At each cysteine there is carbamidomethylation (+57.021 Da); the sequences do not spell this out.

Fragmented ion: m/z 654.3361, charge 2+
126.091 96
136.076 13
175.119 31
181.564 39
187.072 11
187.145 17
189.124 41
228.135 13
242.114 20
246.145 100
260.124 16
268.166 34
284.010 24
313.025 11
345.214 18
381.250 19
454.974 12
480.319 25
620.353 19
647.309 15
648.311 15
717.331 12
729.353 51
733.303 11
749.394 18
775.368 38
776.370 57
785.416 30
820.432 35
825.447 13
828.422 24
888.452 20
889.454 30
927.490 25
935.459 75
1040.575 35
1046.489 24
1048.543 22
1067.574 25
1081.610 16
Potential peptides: {"SATLDAEK(ac)FQR": 0.99}
Modified residues: acetylation on K8
Theoretical neutral mass: 1306.6517 Da
Precursor mass error: +4.5 ppm
Matched intensity: 29%
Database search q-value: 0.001
Protein match: Pre-mRNA-splicing factor ATP-dependent RNA helicase PRP43 (PRP43, P53131)
Organism: Saccharomyces cerevisiae
Peptide ends: one end was not made by the enzyme
Explained peaks: 175.119 y1, 620.353 y4, 749.394 y5, 820.432 y6, 935.459 y7, 1048.543 y8, 260.124 b3, 242.114 b3-H2O, 126.091 K(ac)-NH3 immonium

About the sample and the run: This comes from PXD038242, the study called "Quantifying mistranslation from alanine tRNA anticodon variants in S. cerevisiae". This one is from Saccharomyces cerevisiae. The sample: material: cells; medium: medium lacking leucine and uracil. Digestion protease: trypsin. Measured on Orbitrap Eclipse (HCD).